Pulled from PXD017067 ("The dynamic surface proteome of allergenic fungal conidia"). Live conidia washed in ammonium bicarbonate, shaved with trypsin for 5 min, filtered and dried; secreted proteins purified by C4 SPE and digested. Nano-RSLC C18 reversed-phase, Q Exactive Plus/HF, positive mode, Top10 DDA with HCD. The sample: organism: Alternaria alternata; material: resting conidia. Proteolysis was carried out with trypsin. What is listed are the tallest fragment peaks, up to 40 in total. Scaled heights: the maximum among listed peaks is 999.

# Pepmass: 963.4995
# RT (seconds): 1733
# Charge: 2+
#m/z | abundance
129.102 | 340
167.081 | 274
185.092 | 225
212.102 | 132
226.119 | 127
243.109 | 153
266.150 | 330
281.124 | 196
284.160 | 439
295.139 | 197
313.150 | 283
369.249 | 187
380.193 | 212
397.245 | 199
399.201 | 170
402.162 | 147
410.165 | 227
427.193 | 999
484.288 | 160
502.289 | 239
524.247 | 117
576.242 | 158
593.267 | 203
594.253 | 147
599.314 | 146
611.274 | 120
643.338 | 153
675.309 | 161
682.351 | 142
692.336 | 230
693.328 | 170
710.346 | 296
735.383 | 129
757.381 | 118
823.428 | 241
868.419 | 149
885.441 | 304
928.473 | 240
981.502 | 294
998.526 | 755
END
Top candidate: LGANKDTNAIPSQNPSVIS
ID confidence: 0.90
Molecular formula: C81H136N24O30
Theoretical neutral mass: 1924.9854 Da
Error: -0.5 ppm
Explained intensity: 57%
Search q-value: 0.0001
Precursor neutral mass: 1924.984 Da
Stretches of unproven order: L1-K5, T7-A9, P11-N14, P15-S19
Annotation: 427.193 = internal-PSQN; 998.526 = b10+; 284.160 = internal-PSV; 266.150 = internal-PSV-H2O; 885.441 = b9+; 981.502 = b10-NH3+; 313.150 = internal-PSQ; 928.473 = y9+; 502.289 = y5+; 397.245 = internal-PSVI; 295.139 = internal-PSQ-H2O; 484.288 = b5+; 243.109 = internal-GAN; 868.419 = b9-NH3+; 402.162 = internal-DTNA; 599.314 = b6+; 682.351 = b7-H2O+; 611.274 = internal-PSQNPS; 524.247 = internal-PSQNP